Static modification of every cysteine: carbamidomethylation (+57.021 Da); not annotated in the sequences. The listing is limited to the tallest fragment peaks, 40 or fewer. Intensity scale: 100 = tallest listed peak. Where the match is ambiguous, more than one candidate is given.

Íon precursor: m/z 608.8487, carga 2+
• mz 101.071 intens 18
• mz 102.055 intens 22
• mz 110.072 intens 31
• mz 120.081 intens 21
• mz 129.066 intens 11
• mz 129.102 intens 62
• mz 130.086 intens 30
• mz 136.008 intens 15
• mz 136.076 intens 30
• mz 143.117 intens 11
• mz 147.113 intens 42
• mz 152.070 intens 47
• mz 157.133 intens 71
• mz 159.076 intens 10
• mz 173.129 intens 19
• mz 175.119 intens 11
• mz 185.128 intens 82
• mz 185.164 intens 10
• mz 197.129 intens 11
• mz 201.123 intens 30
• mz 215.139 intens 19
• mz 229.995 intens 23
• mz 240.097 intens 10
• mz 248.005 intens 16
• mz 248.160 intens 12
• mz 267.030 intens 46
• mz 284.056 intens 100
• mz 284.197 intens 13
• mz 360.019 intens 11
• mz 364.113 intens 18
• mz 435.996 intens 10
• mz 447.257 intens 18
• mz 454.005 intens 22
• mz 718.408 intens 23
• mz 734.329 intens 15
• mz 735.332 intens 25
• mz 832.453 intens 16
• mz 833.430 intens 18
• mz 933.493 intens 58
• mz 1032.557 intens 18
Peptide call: ALVTNGTLAQTK (confidence 0.99)
PTMs: none | Formula: C52H93N15O18 | Precursor mass error: +0.4 ppm | Matched intensity: 43% | Backbone bonds with an ion: 7 of 11 | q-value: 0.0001 | Precursor neutral mass: 1215.683 Da | Order not fixed by the main ion series: A1-L2, G6-L8, A9-Q10
Fragment matches:
- b2, 185.128
- a2, 157.133
- y1-H2O, 129.102
- y9, 933.493
- y1, 147.113
- y1-NH3, 130.086
- y7, 718.408
- immonium Q, 101.071
- y4, 447.257
- y10, 1032.557
- y8, 832.453
- b3, 284.197
- y2, 248.160

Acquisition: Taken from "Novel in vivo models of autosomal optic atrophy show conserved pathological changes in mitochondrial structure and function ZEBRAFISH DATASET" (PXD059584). Sample source (organism): Danio rerio. Experimental condition: material: larval heads. Proteins were proteolysed with trypsin. Data acquired on Q Exactive. Fragment m/z values are singly charged equivalents where a charge could be assigned, and as recorded otherwise.